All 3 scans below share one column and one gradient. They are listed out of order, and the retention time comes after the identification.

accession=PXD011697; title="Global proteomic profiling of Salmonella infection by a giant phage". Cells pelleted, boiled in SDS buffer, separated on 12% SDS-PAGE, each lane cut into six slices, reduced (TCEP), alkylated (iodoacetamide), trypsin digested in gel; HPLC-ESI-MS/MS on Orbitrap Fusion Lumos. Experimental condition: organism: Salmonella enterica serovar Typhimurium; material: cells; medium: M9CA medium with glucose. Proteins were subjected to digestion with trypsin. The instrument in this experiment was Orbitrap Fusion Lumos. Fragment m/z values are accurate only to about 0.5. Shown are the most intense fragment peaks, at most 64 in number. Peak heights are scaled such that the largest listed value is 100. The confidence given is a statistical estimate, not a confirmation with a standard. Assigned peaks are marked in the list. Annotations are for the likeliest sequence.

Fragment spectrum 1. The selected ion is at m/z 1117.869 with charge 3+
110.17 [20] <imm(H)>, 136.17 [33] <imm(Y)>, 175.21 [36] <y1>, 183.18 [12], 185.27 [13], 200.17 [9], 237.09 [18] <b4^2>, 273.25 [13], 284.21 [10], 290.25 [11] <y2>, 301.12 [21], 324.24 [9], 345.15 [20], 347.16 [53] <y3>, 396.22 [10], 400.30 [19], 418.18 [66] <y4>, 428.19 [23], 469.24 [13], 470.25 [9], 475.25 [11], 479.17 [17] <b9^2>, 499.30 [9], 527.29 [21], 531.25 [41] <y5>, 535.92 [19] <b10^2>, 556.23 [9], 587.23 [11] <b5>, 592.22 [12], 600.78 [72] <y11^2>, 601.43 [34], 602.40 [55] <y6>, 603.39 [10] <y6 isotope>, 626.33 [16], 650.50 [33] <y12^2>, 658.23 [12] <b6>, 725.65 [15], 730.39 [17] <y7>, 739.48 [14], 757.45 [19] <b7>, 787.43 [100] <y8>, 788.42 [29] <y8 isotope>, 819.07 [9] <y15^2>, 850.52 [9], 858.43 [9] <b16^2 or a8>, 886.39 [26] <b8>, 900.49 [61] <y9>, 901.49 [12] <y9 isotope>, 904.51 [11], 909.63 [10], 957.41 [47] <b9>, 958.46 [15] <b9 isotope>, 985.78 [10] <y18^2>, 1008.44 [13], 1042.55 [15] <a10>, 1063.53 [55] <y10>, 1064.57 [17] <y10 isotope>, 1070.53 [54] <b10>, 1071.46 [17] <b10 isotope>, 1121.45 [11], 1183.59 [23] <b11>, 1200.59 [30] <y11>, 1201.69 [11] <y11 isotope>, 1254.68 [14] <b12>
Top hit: AEDRDAVEALLAQYGLADC[Trioxidation]VHYLGQALAGDR [0.85]
Elution time: 109.3 minutes

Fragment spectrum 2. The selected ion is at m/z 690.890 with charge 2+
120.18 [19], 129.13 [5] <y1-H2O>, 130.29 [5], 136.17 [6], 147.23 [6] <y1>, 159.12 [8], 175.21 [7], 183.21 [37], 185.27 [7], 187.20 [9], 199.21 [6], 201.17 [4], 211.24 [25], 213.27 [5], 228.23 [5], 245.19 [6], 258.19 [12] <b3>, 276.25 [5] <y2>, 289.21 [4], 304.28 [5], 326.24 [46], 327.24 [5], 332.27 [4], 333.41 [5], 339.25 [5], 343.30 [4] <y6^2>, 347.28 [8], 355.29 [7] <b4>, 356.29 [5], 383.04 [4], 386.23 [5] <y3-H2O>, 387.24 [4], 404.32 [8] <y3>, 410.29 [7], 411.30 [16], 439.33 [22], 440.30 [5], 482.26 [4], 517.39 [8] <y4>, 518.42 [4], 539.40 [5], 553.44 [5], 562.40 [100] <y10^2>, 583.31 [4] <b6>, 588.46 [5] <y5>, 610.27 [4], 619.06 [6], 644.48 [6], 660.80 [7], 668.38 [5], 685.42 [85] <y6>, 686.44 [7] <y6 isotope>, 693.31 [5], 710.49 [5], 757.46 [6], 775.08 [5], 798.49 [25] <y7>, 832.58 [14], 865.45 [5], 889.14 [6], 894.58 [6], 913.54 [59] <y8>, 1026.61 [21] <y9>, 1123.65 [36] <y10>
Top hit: SGLPLDLPALQEK [0.99]
Elution time: 81.4 minutes

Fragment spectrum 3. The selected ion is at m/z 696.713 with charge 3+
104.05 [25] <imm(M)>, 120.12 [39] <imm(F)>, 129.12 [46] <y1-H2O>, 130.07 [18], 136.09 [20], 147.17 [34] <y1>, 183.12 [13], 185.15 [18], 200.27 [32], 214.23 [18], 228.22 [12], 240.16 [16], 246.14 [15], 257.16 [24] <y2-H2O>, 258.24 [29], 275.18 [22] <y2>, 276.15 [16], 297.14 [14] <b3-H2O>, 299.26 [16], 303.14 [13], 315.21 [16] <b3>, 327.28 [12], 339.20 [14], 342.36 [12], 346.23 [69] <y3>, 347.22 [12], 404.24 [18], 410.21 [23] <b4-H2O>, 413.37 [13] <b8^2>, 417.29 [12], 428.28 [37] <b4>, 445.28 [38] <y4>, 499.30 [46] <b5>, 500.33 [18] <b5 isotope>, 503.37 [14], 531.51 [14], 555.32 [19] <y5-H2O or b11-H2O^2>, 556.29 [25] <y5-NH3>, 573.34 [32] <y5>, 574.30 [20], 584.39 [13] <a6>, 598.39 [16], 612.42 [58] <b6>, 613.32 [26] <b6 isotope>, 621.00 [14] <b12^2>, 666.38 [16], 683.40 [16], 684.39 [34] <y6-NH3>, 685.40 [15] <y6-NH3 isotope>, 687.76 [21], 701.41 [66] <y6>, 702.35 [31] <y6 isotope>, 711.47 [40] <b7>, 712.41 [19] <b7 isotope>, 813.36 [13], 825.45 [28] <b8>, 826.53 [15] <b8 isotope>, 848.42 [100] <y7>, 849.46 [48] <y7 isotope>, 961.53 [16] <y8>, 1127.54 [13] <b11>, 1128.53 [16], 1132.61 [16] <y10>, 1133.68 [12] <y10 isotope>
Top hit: ADKIAIVNMGNLFQQVAQK [0.99]
Elution time: 87.1 minutes